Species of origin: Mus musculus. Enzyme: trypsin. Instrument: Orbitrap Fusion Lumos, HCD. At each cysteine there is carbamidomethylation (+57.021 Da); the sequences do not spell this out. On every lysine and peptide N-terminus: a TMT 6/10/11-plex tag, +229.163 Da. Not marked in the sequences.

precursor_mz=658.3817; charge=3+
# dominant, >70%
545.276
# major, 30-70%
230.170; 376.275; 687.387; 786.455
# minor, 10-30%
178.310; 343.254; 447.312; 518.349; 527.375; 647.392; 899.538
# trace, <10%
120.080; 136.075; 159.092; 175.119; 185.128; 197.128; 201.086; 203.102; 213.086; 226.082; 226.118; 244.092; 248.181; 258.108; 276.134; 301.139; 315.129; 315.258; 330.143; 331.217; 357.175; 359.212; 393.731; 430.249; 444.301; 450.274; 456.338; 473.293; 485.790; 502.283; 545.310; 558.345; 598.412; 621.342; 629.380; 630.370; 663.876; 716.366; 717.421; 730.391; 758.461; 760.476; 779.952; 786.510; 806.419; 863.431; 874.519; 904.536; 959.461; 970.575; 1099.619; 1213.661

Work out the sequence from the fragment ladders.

Precursor: m/z 658.3817; charge: 3+; neutral mass: 1972.123 Da.

Stepping through the y ions from the C-terminus, beginning from water plus a proton (19.018):
y1 376.275: +357.257 = K(+229.16)
y2 447.312: +71.037 = A
y3 518.349: +71.037 = A
y4 647.392: +129.043 = E
y5 760.476: +113.084 = L/I
y6 874.519: +114.043 = N
Difference between MH+ and the last y ion: 1098.61 = unidentified residues

b ladder, read from the N-terminal end, beginning with a proton (1.007):
b1 331.217: +330.210 = T with the terminal +229.16
b2 444.301: +113.084 = L/I
b3 558.345: +114.044 = N
b4 687.387: +129.042 = E
b5 786.455: +99.068 = V
b6 899.538: +113.083 = L/I
b7 970.575: +71.037 = A
b8 1099.619: +129.044 = E
b9 1213.661: +114.042 = N

With a calculated mass of 1972.125 Da, TINEVIAENLEAAK is the matched peptide. The masses do not tell L from I, so that choice is not read from the ladders.

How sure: 0.99
Peaks accounted for:
| m/z | ion |
|---|---|
| 185.128 | IA internal |
| 201.086 | AE internal |
| 226.082 | NE-H2O internal |
| 230.170 | whole tag |
| 244.092 | NE internal |
| 315.129 | AEN internal |
| 331.217 | b1 |
| 357.175 | INE internal |
| 376.275 | y1 |
| 444.301 | b2 |
| 447.312 | y2 |
| 502.283 | y7^2+ |
| 518.349 | y3 |
| 558.345 | b3 |
| 629.380 | y4-H2O |
| 630.370 | y4-NH3 |
| 647.392 | y4 |
| 687.387 | b4 |
| 758.461 | a5 |
| 760.476 | y5 |
| 786.455 | b5 |
| 874.519 | y6 |
| 899.538 | b6 |
| 970.575 | b7 |
| 1099.619 | b8 |
| 1213.661 | b9 |